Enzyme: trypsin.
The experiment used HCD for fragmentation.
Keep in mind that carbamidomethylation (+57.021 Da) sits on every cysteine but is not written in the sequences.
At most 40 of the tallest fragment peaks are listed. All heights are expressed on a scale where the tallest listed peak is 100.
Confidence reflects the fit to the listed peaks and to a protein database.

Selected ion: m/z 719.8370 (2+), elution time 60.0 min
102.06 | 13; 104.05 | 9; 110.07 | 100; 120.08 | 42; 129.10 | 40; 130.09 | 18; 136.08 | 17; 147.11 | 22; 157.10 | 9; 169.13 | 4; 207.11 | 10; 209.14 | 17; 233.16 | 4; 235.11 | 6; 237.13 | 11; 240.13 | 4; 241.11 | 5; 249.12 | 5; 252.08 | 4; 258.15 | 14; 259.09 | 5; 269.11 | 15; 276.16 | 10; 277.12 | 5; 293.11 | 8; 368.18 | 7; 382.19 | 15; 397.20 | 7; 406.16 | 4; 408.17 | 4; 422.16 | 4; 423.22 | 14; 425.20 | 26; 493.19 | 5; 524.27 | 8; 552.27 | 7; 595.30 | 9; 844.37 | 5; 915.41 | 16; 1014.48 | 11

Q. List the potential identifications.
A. [Carbamyl]-LMHVAYEEFEK (99%)

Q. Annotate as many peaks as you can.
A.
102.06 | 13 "immonium E"; 104.05 | 9 "immonium M"; 110.07 | 100 "immonium H"; 120.08 | 42 "immonium F"; 129.10 | 40 "a1"; 130.09 | 18 "y1-NH3"; 136.08 | 17 "immonium Y"; 147.11 | 22 "y1"; 157.10 | 9 "b1"; 169.13 | 4 "unknown"; 207.11 | 10 "internal-AY-CO"; 209.14 | 17 "internal-HV-CO"; 233.16 | 4 "unknown"; 235.11 | 6 "internal-AY"; 237.13 | 11 "internal-HV"; 240.13 | 4 "unknown"; 241.11 | 5 "internal-MH-CO"; 249.12 | 5 "internal-EF-CO"; 252.08 | 4 "unknown"; 258.15 | 14 "y2-H2O"; 259.09 | 5 "internal-EE"; 269.11 | 15 "internal-MH"; 276.16 | 10 "y2"; 277.12 | 5 "internal-EF"; 293.11 | 8 "internal-YE"; 368.18 | 7 "internal-MHV"; 382.19 | 15 "unknown"; 397.20 | 7 "a3"; 406.16 | 4 "internal-EEF"; 408.17 | 4 "unknown"; 422.16 | 4 "internal-YEE"; 423.22 | 14 "y3"; 425.20 | 26 "b3"; 493.19 | 5 "internal-AYEE"; 524.27 | 8 "b4"; 552.27 | 7 "y4"; 595.30 | 9 "b5"; 844.37 | 5 "y6"; 915.41 | 16 "y7"; 1014.48 | 11 "y8"

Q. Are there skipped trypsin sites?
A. No missed sites.

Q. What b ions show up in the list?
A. b1, b3, b4 and b5.

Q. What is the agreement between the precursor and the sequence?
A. With a calculated m/z of 719.8372, the error comes to -0.3 ppm.